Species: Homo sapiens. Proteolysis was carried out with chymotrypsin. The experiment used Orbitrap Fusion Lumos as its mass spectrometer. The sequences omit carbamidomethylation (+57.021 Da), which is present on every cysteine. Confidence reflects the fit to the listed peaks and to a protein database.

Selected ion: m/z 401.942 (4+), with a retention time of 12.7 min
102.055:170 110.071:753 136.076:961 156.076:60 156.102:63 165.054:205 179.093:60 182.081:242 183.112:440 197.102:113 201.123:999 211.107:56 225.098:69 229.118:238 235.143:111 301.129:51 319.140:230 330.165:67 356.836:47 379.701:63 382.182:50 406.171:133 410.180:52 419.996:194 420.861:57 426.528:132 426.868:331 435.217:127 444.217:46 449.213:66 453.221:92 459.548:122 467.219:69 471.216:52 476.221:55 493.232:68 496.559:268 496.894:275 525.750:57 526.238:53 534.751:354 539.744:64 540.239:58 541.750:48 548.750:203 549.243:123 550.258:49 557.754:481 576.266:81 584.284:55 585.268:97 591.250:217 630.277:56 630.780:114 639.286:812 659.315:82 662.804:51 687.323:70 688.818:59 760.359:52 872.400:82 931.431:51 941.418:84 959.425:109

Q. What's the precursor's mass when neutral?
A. M = (m/z − 1.00728) × 4 = 1603.739 Da.

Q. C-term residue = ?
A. That is tyrosine (Y).

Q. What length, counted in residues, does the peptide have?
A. A total of 13 residues.

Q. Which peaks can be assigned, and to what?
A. {"imm. E": 102.055, "imm. H": 110.071, "imm. Y": 136.076, "y1": 182.081, "int. SH-CO": 197.102, "a2": 201.123, "b2-H2O": 211.107, "int. SH": 225.098, "b2": 229.118, "y2-H2O": 301.129, "y2": 319.140, "y3": 406.171, "int. HGQS": 410.180, "y10³⁺": 426.528, "int. YER": 449.213, "y11³⁺": 459.548, "y8²⁺": 493.232, "y9-H2O²⁺": 548.750, "y9-NH3²⁺": 549.243, "int. YERT": 550.258, "y9²⁺": 557.754, "y5": 591.250, "y10-H2O²⁺": 630.277, "y10²⁺": 639.286, "y11²⁺": 688.818}

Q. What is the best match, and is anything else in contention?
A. VEVYERTHGQSHY [99%]

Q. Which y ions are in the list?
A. y1, y2, y3, y5, y8, y9, y10 and y11.

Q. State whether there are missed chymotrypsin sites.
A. 1: after Y4.

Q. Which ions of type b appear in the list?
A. b2.

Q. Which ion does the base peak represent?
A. For m/z 201.123, the assignment is a2: the first 2 residues (VE), charge 1+, minus CO.